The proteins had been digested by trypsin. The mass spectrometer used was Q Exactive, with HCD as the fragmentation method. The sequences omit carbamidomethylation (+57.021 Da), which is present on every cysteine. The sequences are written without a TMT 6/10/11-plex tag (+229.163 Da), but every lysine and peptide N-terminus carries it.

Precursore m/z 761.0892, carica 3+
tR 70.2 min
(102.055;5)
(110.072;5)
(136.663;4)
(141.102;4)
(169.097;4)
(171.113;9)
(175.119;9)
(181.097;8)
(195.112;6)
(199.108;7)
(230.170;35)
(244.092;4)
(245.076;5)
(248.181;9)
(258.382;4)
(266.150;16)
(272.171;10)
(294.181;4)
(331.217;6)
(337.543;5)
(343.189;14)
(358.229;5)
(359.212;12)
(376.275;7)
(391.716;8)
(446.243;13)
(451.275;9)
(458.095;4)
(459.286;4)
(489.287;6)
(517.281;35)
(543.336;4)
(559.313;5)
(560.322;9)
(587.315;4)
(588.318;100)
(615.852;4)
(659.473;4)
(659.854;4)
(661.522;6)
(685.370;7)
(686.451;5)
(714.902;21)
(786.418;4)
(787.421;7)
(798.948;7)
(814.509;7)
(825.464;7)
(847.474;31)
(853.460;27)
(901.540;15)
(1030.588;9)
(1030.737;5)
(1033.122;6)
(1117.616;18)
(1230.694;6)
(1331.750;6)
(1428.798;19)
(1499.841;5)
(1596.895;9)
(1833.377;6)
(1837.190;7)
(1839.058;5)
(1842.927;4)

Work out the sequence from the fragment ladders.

The precursor's neutral mass is 2280.246 Da, given m/z 761.0892 and charge 3+.

The y ladder begins at 19.018 (water plus a proton) and is read from the C-terminus:
y1 175.119: +156.101 = R
y2 272.171: +97.052 = P
y4 686.451: +414.280 = a gap that could be G + K(+229.16)
y(n) 814.509: +128.058 = a gap that could be Q, or A + G
y(n) 901.540: +87.031 = S
y(n) 1030.588: +129.048 = E
y(n) 1117.616: +87.028 = S
y(n) 1230.694: +113.078 = L/I
y(n) 1331.750: +101.056 = T
y(n) 1428.798: +97.048 = P
y(n) 1499.841: +71.043 = A
y(n) 1596.895: +97.054 = P
Mass difference, last y ion to MH+: 684.36 = a gap that this step does not resolve

b ions: N-terminus first, starting mass one proton (1.007):
b1 359.212: +358.205 = E with the terminal +229.16
b2 446.243: +87.031 = S
b3 517.281: +71.038 = A
b4 588.318: +71.037 = A
b5 685.370: +97.052 = P
b7 853.460: +168.090 = a gap that could be A + P

The steps fix ESAAPPAPTLSES[128.058][414.280]PR, where a mass stands for residues that they leave open. Any L could be I.

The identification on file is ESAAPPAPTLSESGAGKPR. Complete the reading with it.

The gap of 128.058 is GA, calculated 128.059.
The gap of 414.280 is GK(+229.16), calculated 414.279.
The peptide's calculated mass is 2280.248 Da.

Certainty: almost certain
Labelled peaks:
* 102.055 = immonium E
* 141.102 = AP-CO internal
* 169.097 = AP internal
* 171.113 = PT-CO internal
* 175.119 = y1
* 181.097 = PT-H2O internal
* 195.112 = PP internal
* 199.108 = PT internal
* 230.170 = cleaved tag
* 266.150 = APP internal
* 272.171 = y2
* 331.217 = a1
* 359.212 = b1
* 446.243 = b2
* 451.275 = y7++
* 489.287 = a3
* 517.281 = b3
* 559.313 = y9++
* 560.322 = a4
* 588.318 = b4
* 615.852 = y10++
* 685.370 = b5
* 686.451 = y4
* 714.902 = y12++
* 798.948 = y14++
* 814.509 = y6
* 825.464 = a7
* 847.474 = y15++
* 853.460 = b7
* 901.540 = y7
* 1030.588 = y8
* 1117.616 = y9
* 1230.694 = y10
* 1331.750 = y11
* 1428.798 = y12
* 1499.841 = y13
* 1596.895 = y14